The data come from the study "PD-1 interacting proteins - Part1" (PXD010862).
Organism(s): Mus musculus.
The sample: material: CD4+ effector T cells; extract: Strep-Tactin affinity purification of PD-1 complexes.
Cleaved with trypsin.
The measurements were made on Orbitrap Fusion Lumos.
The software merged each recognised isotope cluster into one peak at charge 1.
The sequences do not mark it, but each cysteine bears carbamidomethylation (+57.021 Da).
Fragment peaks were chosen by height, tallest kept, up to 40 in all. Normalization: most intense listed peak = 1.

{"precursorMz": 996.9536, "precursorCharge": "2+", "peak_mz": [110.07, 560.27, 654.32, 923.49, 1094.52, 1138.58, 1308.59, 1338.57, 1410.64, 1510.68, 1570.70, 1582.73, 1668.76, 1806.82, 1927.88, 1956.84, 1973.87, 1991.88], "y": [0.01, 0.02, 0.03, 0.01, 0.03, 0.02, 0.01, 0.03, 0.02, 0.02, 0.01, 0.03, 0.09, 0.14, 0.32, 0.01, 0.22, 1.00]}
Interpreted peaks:
923.49  b(8)
1138.58  b(10) +TN
1570.70  b(13) +W[+15.9949]DD
110.07  immonium H
Possible sequences: {"YPIEHGIITNW[+15.9949]DDM[+15.9949]EK": 0.30}
Precursor neutral mass: 1991.893 Da